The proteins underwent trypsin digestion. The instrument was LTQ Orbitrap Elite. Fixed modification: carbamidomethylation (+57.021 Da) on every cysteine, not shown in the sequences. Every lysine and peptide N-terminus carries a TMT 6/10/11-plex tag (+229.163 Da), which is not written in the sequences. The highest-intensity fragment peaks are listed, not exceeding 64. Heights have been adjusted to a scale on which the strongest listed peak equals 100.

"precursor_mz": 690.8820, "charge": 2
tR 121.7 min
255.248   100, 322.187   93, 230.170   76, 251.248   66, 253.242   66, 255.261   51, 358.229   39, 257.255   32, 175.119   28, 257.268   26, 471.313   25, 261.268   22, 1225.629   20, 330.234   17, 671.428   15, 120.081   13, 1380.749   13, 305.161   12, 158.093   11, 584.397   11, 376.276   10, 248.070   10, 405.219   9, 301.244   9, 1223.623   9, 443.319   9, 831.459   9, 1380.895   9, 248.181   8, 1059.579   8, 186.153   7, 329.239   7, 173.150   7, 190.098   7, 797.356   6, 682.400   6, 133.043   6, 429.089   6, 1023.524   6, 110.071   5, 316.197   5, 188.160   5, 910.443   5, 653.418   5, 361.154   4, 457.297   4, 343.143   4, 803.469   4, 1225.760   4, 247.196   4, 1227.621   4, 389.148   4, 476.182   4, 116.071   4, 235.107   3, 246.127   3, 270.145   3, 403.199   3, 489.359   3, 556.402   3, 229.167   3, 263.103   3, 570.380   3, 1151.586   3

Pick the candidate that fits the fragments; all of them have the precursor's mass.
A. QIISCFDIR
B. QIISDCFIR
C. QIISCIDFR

Candidate C: QIISCIDFR.

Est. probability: 0.99
Peak assignments: 175.119 y1, 322.187 y2, 797.356 y6, 910.443 y7, 1023.524 y8, 358.229 b1, 471.313 b2, 584.397 b3, 671.428 b4, 831.459 b5, 1059.579 b7, 158.093 y1-NH3, 305.161 y2-NH3, 653.418 b4-H2O, 330.234 a1, 443.319 a2, 556.402 a3, 803.469 a5, 1380.749 precursor, 343.143 internal ISC-H2O, 361.154 internal ISC, 389.148 internal CID, 476.182 internal SCID, 120.081 imm F, 133.043 imm C(cam), 230.170 intact tag